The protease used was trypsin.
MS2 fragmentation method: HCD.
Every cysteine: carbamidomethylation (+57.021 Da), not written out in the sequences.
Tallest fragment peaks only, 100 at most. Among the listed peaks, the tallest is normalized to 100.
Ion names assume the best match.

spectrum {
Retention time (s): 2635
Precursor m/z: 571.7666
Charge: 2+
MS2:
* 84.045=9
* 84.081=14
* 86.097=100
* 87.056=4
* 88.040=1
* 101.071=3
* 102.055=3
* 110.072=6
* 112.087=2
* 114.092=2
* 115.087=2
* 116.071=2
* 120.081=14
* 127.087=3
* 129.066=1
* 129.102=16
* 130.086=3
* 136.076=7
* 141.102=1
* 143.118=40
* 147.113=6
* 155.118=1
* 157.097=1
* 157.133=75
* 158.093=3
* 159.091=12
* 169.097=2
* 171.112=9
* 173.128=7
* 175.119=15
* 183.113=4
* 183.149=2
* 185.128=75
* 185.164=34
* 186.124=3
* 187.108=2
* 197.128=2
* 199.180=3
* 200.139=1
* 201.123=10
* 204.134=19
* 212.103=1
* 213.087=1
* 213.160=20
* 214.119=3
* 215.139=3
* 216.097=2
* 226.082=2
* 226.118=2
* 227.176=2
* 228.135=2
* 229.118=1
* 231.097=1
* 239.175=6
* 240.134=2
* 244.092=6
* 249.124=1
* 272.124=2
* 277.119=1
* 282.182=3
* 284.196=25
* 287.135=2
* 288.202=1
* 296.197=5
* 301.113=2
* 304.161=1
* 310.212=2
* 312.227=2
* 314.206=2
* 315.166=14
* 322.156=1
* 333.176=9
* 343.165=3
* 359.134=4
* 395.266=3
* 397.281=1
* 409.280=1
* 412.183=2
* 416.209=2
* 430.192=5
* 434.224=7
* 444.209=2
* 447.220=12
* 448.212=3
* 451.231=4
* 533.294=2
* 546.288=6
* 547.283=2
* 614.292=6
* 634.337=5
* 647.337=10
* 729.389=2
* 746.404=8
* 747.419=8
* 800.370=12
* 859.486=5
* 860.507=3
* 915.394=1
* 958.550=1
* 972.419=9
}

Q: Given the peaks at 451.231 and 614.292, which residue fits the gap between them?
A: The spacing of 163.061 matches tyrosine (Y), whose residue mass is 163.063.

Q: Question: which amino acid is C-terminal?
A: Arginine, R.

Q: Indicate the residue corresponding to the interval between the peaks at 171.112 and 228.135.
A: A difference of 57.023 is observed; it matches glycine (G), residue mass 57.021.

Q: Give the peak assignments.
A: 175.119 is y1 +R, 304.161 is y2 +E, 451.231 is y3 +F, 614.292 is y4 +Y, 800.370 is y5 +W, 915.394 is y6 +D, 972.419 is y7 +G, 171.112 is b2 +AV, 228.135 is b3 +G, 158.093 is y1-NH3, 287.135 is y2-NH3, 143.118 is a2, 200.139 is a3, 84.045 is imm E-H2O, 88.040 is imm D, 102.055 is imm E, 112.087 is imm R-NH3, 120.081 is imm F, 136.076 is imm Y, 159.091 is imm W

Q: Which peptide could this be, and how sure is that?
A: AVGDWYFER, very high
Likely interfering peptide: AIVIVTVNEGK [z=2] - 147.113 is y1, 185.128 is b2, 204.134 is y2, 284.196 is b3, 333.176 is y3, 397.281 is b4, 447.220 is y4, 546.288 is y5, 647.337 is y6, 746.404 is y7, 859.486 is y8, 958.550 is y9